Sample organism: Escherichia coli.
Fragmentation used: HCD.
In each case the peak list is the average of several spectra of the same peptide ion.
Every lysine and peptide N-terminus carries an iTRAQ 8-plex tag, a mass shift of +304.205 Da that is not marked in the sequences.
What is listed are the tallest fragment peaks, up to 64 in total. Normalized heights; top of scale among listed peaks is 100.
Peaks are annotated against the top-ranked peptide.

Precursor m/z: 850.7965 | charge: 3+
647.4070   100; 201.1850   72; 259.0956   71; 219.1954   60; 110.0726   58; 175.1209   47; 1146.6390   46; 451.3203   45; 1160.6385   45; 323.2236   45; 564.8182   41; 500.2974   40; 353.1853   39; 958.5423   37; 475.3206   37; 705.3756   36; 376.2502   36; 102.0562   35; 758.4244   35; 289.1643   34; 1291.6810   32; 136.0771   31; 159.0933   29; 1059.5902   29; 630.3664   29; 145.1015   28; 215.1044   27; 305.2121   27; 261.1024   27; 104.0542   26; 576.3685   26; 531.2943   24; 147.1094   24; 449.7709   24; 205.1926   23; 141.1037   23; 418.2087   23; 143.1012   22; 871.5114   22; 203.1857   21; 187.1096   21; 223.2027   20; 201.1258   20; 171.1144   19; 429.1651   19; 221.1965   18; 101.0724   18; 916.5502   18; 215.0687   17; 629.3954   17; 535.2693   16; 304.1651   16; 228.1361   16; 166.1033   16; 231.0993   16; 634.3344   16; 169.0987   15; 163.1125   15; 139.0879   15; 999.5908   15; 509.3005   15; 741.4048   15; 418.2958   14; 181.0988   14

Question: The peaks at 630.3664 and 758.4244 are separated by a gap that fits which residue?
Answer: A residue mass of 128.0586, that of glutamine (Q), matches the observed gap of 128.0580.

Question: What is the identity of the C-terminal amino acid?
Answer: R (arginine).

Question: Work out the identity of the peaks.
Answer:
| m/z | ion |
|---|---|
| 175.12 | y1 +R |
| 289.16 | y2 +N |
| 418.21 | y3 +E |
| 531.29 | y4 +L |
| 630.37 | y5 +V |
| 758.42 | y6 +Q |
| 871.51 | y7 +I |
| 958.54 | y8 +S |
| 1059.59 | y9 +T |
| 1160.64 | y10 +T |
| 1291.68 | y11 +M |
| 376.25 | b1 +A |
| 475.32 | b2 +V |
| 576.37 | b3 +T |
| 647.41 | b4 +A |
| 916.55 | b7 +PTA |
| 1146.64 | b9 +TE |
| 629.40 | b4-H2O |
| 999.59 | b8-H2O |
| 101.07 | imm Q |
| 102.06 | imm E |
| 104.05 | imm M |
| 305.21 | cleaved tag |

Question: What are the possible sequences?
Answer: AVTAPTATEIMTTSIQVLENR (confidence 99%)

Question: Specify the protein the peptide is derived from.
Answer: NTE family protein RssA (rssA, P0AFR0), residues 225 to 245.

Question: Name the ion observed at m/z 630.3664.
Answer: You are looking at y5 at m/z 630.3664, which corresponds to the last 5 residues (VLENR), charge 1+.

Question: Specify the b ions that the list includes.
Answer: b1, b2, b3, b4, b7 and b9.